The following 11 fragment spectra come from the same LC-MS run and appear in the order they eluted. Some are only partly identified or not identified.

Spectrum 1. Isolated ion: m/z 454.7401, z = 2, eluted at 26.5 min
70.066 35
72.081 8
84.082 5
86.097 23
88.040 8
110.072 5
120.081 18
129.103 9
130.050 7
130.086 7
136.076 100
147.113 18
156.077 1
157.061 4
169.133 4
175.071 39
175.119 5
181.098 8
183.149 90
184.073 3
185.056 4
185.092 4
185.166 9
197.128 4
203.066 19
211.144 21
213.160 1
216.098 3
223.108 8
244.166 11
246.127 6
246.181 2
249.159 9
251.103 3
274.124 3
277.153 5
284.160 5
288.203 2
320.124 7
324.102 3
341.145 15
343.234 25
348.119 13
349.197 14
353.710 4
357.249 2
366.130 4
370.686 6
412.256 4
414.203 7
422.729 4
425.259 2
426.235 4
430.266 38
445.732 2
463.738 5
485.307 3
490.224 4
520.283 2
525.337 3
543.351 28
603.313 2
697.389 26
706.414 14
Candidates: {"DSYLSPVK": "99%"}
Ion assignments:
147.113 y(1) +K
246.181 y(2) +V
343.234 y(3) +P
430.266 y(4) +S
543.351 y(5) +L
706.414 y(6) +Y
353.710 y(6)²⁺
203.066 b(2) +DS
366.130 b(3) +Y
129.103 y(1)-H2O
130.086 y(1)-NH3
412.256 y(4)-H2O
525.337 y(5)-H2O
185.056 b(2)-H2O
348.119 b(3)-H2O
88.040 a(1)
175.071 a(2)
445.732 prec-H2O²⁺
169.133 int. PV-CO
185.092 int. SP
197.128 int. PV
223.108 int. SY-CO
249.159 int. YL-CO
251.103 int. SY
277.153 int. YL
284.160 int. SPV
70.066 imm. P
72.081 imm. V
84.082 imm. K-NH3
86.097 imm. L/I
136.076 imm. Y

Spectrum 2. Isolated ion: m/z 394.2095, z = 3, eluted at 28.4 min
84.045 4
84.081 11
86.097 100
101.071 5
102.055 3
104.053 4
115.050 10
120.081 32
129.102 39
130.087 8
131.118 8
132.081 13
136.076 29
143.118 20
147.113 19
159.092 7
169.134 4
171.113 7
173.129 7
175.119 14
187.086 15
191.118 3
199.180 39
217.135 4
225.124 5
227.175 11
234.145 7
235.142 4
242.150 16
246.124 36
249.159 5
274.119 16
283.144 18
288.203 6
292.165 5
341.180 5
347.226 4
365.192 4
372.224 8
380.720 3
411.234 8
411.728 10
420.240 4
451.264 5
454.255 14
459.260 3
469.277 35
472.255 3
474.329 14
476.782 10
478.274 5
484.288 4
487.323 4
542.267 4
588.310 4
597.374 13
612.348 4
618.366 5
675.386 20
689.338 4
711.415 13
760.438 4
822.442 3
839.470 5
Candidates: {"SWFYKPPGAK": "99%"}
Ion assignments:
147.113 y(1) +K
372.224 y(4) +PGA
469.277 y(5) +P
235.142 y(5)²⁺
597.374 y(6) +K
760.438 y(7) +Y
380.720 y(7)²⁺
454.255 y(8)²⁺ +F
274.119 b(2) +SW
129.102 y(1)-H2O
130.087 y(1)-NH3
246.124 a(2)
84.081 imm. K-NH3
120.081 imm. F
136.076 imm. Y
159.092 imm. W
Probable co-eluting peptide: LLLQVQHISK (3+, m/z 393.58): b(2) 227.175, y(2) 234.145, y(4) 484.288, y(5) 612.348, y(6) 711.415, y(7) 839.470

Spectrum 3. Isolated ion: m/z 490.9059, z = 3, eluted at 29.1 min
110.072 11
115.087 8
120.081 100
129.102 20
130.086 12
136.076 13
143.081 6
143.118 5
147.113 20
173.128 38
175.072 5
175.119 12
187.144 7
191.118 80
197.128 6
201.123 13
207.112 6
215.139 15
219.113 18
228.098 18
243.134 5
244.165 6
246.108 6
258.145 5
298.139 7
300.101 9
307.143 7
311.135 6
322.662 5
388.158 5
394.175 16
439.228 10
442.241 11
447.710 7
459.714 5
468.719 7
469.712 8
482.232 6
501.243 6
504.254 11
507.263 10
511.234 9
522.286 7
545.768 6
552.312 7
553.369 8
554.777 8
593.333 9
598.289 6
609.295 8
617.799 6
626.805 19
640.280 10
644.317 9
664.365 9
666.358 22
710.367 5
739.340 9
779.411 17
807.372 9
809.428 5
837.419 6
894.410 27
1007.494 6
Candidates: {"AFGSTLSYHISC(cam)K": "99%"}
Ion assignments:
147.113 y(1) +K
307.143 y(2) +C(cam)
394.175 y(3) +S
507.263 y(4) +I
644.317 y(5) +H
322.662 y(5)²⁺
807.372 y(6) +Y
894.410 y(7) +S
447.710 y(7)²⁺
1007.494 y(8) +L
504.254 y(8)²⁺
554.777 y(9)²⁺ +T
598.289 y(10)²⁺ +S
626.805 y(11)²⁺ +G
219.113 b(2) +AF
129.102 y(1)-H2O
130.086 y(1)-NH3
545.768 y(9)-H2O²⁺
617.799 y(11)-H2O²⁺
191.118 a(2)
173.128 int. LS-CO
187.144 int. TL-CO
197.128 int. TL-H2O
201.123 int. LS
215.139 int. TL
228.098 int. GST-H2O
246.108 int. GST
388.158 int. SYH
501.243 int. LSYH
110.072 imm. H
120.081 imm. F
136.076 imm. Y

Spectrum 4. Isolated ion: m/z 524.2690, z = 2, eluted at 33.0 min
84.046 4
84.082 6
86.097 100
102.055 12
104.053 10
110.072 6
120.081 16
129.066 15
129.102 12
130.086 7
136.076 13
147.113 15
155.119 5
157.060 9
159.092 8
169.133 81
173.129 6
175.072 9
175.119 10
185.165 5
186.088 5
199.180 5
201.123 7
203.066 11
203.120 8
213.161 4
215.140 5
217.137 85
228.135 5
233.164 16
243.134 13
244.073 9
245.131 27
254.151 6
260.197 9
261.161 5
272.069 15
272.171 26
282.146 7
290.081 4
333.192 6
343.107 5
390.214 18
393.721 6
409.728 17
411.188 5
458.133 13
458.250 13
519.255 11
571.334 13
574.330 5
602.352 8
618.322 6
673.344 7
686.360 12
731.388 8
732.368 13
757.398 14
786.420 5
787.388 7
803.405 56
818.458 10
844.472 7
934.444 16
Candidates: {"LMANVEGWK": "99%"}
Ion assignments:
147.113 y(1) +K
333.192 y(2) +W
390.214 y(3) +G
519.255 y(4) +E
618.322 y(5) +V
732.368 y(6) +N
803.405 y(7) +A
934.444 y(8) +M
245.131 b(2) +LM
129.102 y(1)-H2O
130.086 y(1)-NH3
217.137 a(2)
186.088 int. AN
84.046 imm. E-H2O
84.082 imm. K-NH3
86.097 imm. L/I
102.055 imm. E
104.053 imm. M
159.092 imm. W

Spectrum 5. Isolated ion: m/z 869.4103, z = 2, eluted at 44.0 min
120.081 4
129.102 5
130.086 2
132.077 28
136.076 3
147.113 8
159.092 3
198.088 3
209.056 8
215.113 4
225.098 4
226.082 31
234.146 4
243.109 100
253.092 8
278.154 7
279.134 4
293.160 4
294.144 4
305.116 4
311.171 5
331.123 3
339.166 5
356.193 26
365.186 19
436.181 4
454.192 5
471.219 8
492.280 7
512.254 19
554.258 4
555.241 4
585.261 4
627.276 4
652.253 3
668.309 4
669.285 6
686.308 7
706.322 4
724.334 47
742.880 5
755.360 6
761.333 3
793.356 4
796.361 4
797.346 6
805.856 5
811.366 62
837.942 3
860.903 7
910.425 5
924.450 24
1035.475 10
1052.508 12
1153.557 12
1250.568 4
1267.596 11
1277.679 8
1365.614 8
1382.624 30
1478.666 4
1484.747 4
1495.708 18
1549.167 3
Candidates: {"NQIDNTQISPDFSMK": "99%"}
Ion assignments:
147.113 y(1) +K
278.154 y(2) +M
365.186 y(3) +S
512.254 y(4) +F
627.276 y(5) +D
724.334 y(6) +P
811.366 y(7) +S
924.450 y(8) +I
1052.508 y(9) +Q
1153.557 y(10) +T
1267.596 y(11) +N
1382.624 y(12) +D
1495.708 y(13) +I
243.109 b(2) +NQ
356.193 b(3) +I
471.219 b(4) +D
585.261 b(5) +N
686.308 b(6) +T
129.102 y(1)-H2O
130.086 y(1)-NH3
706.322 y(6)-H2O
793.356 y(7)-H2O
1035.475 y(9)-NH3
1250.568 y(11)-NH3
225.098 b(2)-H2O
226.082 b(2)-NH3
339.166 b(3)-NH3
454.192 b(4)-NH3
669.285 b(6)-NH3
796.361 b(7)-H2O
797.346 b(7)-NH3
910.425 b(8)-NH3
215.113 a(2)
860.903 prec-NH3²⁺
331.123 int. DNT
120.081 imm. F

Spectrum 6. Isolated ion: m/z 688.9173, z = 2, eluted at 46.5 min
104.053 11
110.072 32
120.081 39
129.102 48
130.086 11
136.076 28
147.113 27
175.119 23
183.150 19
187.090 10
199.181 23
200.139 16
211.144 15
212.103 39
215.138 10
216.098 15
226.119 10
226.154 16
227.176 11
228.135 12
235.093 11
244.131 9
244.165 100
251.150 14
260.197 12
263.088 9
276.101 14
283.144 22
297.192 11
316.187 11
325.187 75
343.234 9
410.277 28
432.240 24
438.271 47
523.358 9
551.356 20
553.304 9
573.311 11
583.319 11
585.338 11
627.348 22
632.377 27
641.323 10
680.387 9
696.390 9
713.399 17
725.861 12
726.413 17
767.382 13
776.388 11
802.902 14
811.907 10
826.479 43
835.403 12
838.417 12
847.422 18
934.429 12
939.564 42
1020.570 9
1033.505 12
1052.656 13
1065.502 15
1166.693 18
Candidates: {"LPNIILQNQVPK": "99%"}
Ion assignments:
147.113 y(1) +K
244.165 y(2) +P
343.234 y(3) +V
585.338 y(5) +NQ
713.399 y(6) +Q
826.479 y(7) +L
939.564 y(8) +I
1052.656 y(9) +I
1166.693 y(10) +N
632.377 y(11)²⁺ +P
211.144 b(2) +LP
325.187 b(3) +N
438.271 b(4) +I
551.356 b(5) +I
129.102 y(1)-H2O
130.086 y(1)-NH3
226.154 y(2)-H2O
183.150 a(2)
297.192 a(3)
410.277 a(4)
523.358 a(5)
199.181 int. II-CO
200.139 int. NI-CO
212.103 int. PN
227.176 int. II
228.135 int. NI

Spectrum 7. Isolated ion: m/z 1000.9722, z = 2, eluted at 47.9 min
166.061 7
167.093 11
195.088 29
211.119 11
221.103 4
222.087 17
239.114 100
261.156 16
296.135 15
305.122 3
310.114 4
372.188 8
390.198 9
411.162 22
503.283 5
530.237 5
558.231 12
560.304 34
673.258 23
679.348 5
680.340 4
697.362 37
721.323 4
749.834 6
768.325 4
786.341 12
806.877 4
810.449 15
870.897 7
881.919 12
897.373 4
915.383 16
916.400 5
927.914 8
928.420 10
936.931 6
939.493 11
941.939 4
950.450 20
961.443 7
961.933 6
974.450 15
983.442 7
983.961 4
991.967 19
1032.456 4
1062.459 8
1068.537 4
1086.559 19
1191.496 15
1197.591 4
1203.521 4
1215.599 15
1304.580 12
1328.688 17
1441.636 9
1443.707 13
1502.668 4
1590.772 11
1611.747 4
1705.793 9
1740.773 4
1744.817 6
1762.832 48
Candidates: {"THGDFDLEFEIHGLENK": "99%"}
Ion assignments:
261.156 y(2) +NK
390.198 y(3) +E
503.283 y(4) +L
560.304 y(5) +G
697.362 y(6) +H
810.449 y(7) +I
939.493 y(8) +E
1086.559 y(9) +F
1215.599 y(10) +E
1328.688 y(11) +L
1443.707 y(12) +D
1590.772 y(13) +F
1705.793 y(14) +D
1762.832 y(15) +G
881.919 y(15)²⁺
950.450 y(16)²⁺ +H
239.114 b(2) +TH
296.135 b(3) +G
411.162 b(4) +D
558.231 b(5) +F
673.258 b(6) +D
786.341 b(7) +L
915.383 b(8) +E
1062.459 b(9) +F
1191.496 b(10) +E
1304.580 b(11) +I
1441.636 b(12) +H
721.323 b(12)²⁺
749.834 b(13)²⁺ +G
1611.747 b(14) +L
1740.773 b(15) +E
870.897 b(15)²⁺
927.914 b(16)²⁺ +N
372.188 y(3)-H2O
679.348 y(6)-H2O
680.340 y(6)-NH3
1197.591 y(10)-H2O
1744.817 y(15)-H2O
941.939 y(16)-NH3²⁺
221.103 b(2)-H2O
768.325 b(7)-H2O
897.373 b(8)-H2O
211.119 a(2)
530.237 a(5)
991.967 prec-H2O²⁺
167.093 int. HG-CO
195.088 int. HG
310.114 int. HGD
928.420 b(16)²⁺+i

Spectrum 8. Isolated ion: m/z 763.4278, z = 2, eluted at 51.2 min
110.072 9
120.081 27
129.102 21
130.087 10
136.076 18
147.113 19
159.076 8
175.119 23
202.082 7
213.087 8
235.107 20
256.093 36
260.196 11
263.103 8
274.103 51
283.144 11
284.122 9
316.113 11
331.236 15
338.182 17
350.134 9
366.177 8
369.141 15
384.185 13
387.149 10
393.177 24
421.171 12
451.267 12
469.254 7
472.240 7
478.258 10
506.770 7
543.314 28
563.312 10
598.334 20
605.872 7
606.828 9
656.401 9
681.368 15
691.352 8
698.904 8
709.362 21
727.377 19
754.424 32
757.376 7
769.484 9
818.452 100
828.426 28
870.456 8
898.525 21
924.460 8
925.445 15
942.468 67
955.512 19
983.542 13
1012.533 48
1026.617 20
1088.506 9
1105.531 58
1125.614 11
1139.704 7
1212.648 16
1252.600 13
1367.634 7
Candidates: {"EGEALKEILPDALK": "99%"}
Ion assignments:
147.113 y(1) +K
260.196 y(2) +L
331.236 y(3) +A
543.314 y(5) +PD
656.401 y(6) +L
769.484 y(7) +I
898.525 y(8) +E
1026.617 y(9) +K
1139.704 y(10) +L
605.872 y(11)²⁺ +A
698.904 y(13)²⁺ +GE
316.113 b(3) +EGE
387.149 b(4) +A
757.376 b(7) +LKE
870.456 b(8) +I
983.542 b(9) +L
129.102 y(1)-H2O
130.087 y(1)-NH3
369.141 b(4)-H2O
681.368 b(13)-H2O²⁺
159.076 a(2)
754.424 prec-H2O²⁺
284.122 int. PDA
Probable co-eluting peptide: ASDFYNTEFIYR (2+, m/z 763.35): y(1) 175.119, b(3) 274.103, y(2) 338.182, b(4) 421.171, y(3) 451.267, y(4) 598.334, y(5) 727.377, y(6) 828.426, y(7) 942.468, y(8) 1105.531, y(9) 1252.600, y(10) 1367.634

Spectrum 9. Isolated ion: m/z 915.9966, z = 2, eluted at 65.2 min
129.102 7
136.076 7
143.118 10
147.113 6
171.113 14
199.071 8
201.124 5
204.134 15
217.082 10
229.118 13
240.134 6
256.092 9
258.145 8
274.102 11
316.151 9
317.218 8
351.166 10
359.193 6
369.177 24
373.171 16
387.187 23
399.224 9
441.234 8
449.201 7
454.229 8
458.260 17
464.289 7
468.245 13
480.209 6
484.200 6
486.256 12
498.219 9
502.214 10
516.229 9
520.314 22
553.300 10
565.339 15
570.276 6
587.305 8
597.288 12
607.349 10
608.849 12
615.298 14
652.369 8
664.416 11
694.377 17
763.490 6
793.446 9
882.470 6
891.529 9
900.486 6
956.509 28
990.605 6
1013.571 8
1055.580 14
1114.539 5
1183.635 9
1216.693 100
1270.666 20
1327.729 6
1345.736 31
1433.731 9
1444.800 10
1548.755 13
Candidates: {"LGSEVEPEVQVVTFIGK": "99%"}
Ion assignments:
147.113 y(1) +K
204.134 y(2) +G
317.218 y(3) +I
464.289 y(4) +F
565.339 y(5) +T
891.529 y(8) +QVV
990.605 y(9) +V
1216.693 y(11) +PE
608.849 y(11)²⁺
1345.736 y(12) +E
1444.800 y(13) +V
171.113 b(2) +LG
258.145 b(3) +S
387.187 b(4) +E
486.256 b(5) +V
615.298 b(6) +E
129.102 y(1)-H2O
1327.729 y(12)-H2O
240.134 b(3)-H2O
369.177 b(4)-H2O
468.245 b(5)-H2O
597.288 b(6)-H2O
143.118 a(2)
359.193 a(4)
458.260 a(5)
587.305 a(6)
199.071 int. SE-H2O
201.124 int. VT
217.082 int. SE
229.118 int. EV
256.092 int. GSE-H2O
274.102 int. GSE
316.151 int. SEV
373.171 int. GSEV
454.229 int. PEVQ
553.300 int. PEVQV
652.369 int. PEVQVV
Probable co-eluting peptide: GLIDYSQVYVSSPYIK (2+, m/z 916.48): b(4) 399.224, y(4) 520.314, y(5) 607.349, y(6) 694.377, y(7) 793.446, y(8) 956.509, y(9) 1055.580, y(10) 1183.635, y(11) 1270.666, y(12) 1433.731, y(13) 1548.755

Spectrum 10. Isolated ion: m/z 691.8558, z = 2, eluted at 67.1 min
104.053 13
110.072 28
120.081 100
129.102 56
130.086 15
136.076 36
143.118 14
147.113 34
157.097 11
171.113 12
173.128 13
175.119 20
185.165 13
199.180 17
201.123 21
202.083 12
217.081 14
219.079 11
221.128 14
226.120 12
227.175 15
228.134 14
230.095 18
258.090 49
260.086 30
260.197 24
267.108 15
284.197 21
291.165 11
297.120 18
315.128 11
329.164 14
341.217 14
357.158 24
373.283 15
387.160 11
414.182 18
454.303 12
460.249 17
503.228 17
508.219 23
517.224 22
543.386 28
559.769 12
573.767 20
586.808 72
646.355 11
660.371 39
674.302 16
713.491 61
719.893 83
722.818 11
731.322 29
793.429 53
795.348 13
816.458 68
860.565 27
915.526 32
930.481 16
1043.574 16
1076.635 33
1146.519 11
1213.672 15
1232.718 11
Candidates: {"(pyro)-QVPC(cam)VGVSIGVER": "98%"}
Ion assignments:
175.119 y(1) +R
460.249 y(4) +GVE
660.371 y(6) +SI
816.458 y(8) +GV
915.526 y(9) +V
586.808 y(11)²⁺ +PC(cam)

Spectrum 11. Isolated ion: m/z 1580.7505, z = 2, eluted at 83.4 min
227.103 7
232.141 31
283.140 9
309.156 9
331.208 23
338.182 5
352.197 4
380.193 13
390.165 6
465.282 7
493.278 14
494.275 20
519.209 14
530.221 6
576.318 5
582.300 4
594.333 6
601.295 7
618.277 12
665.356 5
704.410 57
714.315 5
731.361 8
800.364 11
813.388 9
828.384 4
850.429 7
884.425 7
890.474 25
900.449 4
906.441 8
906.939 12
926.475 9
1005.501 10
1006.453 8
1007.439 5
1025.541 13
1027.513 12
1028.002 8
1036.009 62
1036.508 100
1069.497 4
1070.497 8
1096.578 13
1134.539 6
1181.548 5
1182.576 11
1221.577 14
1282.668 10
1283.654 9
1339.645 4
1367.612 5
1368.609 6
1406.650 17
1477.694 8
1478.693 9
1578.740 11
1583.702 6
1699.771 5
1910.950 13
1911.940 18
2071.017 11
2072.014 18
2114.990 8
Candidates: {"ETGVTATWLSPIFSSPQVDQGYDIDDYR": "60%"}
Ion assignments:
338.182 y(2) +YR
1583.702 y(13)
2114.990 y(18)
828.384 b(8)-H2O

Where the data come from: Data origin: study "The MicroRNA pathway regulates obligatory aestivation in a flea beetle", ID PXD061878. The analysed material came from Psylliodes chrysocephalus. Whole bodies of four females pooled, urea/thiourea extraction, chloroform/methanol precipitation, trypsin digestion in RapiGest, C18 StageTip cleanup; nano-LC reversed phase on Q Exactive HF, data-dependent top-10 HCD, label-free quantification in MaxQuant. The sample: material: whole body, adult females (pool of 4). Proteolysis was carried out with trypsin. Peptide fragmentation: HCD.